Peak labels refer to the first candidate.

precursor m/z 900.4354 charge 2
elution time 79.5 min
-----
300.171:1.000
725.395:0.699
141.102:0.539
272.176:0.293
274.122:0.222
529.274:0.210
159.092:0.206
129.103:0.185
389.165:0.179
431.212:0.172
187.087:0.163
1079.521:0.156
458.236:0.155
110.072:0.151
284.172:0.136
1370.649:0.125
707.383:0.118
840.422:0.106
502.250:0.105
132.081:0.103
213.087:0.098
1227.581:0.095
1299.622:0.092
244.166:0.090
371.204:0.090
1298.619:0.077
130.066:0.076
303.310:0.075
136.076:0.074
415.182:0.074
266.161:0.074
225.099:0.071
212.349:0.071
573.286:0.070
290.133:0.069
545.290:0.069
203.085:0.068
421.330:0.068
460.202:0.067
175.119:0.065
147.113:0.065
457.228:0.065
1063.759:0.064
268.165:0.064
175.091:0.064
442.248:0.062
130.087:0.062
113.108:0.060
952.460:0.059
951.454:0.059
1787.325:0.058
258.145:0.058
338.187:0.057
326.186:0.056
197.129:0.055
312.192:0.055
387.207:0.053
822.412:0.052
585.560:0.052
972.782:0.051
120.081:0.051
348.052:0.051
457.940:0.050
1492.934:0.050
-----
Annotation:
ion	m/z
y1 +K	147.113
y2 +H	284.172
y3 +S	371.204
y4 +S	458.236
y5 +A	529.274
y7 +PV	725.395
y8 +D	840.422
y11 +MQQ	1227.581
y12 +A	1298.619
b2 +LW	300.171
b3 +M	431.212
b4 +A	502.250
b5 +A	573.286
y1-H2O	129.103
y1-NH3	130.087
y2-H2O	266.161
y7-H2O	707.383
y8-H2O	822.412
y9-NH3	951.454
y10-NH3	1079.521
a2	272.176
a5	545.290
internal MA-CO	175.091
internal PV	197.129
internal MA	203.085
internal DP	213.087
internal SH	225.099
internal VAS	258.145
internal PVA	268.165
internal MAA	274.122
internal WMA	389.165
internal WMAA	460.202
immonium H	110.072
immonium W	159.092
y9-NH3 isotope	952.460
y12 isotope	1299.622
Likeliest peptide: LWMAAMQQDPVASSHK
Estimated confidence: 99%
Other contenders: n/a
Modifications: none | Elemental formula: C78H122N22O23S2 | Calculated monoisotopic mass: 1798.8495 Da | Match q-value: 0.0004 | From protein: Glutathione S-transferase omega-1 (Gsto1, O09131) | Residues: 200-215 | Species: Mus musculus | Measured neutral mass: 1798.856 Da | Stretches of unproven order: L1-W2, M6-Q8, P10-V11

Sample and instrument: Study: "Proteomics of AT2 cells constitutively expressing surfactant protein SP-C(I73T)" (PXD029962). Sample source (organism): Mus musculus. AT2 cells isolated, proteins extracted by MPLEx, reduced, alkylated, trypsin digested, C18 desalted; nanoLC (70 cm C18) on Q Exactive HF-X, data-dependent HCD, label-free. The sample: strain: C57BL/6J; material: isolated lung alveolar type 2 cells; genotype: wild type (WT/CreERT). Digestion: trypsin. Tandem mass spectra were obtained by HCD.